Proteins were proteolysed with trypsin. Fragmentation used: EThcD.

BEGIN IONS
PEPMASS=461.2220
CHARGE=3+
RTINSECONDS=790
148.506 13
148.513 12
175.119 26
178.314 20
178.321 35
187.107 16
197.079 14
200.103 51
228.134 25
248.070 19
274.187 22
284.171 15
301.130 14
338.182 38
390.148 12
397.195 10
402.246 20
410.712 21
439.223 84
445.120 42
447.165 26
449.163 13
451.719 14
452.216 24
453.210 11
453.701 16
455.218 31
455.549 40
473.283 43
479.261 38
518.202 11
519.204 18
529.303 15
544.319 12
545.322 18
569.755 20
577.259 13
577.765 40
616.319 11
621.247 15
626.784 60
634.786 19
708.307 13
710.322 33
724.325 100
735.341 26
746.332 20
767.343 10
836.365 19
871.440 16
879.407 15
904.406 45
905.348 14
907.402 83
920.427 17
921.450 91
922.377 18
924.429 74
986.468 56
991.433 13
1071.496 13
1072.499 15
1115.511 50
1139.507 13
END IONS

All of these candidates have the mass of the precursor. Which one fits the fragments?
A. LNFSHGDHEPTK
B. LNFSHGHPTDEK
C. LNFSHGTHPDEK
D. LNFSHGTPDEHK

Answer: D (LNFSHGTPDEHK). Ion matches (b, y, c and z): 12 for A, 13 for B, 12 for C and 17 for D.

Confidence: 99%
Peak assignments:
284.17 → y2
920.43 → y8
577.77 → y10^2
634.79 → y11^2
397.20 → z3
710.32 → z6
767.34 → z7
904.41 → z8
991.43 → z9
569.76 → z10^2
228.13 → b2
479.26 → c4
616.32 → c5
871.44 → c8
986.47 → c9
1115.51 → c10
626.78 → c11^2
1139.51 → z10+H
455.22 → precursor-H2O^3
455.55 → precursor-NH3^3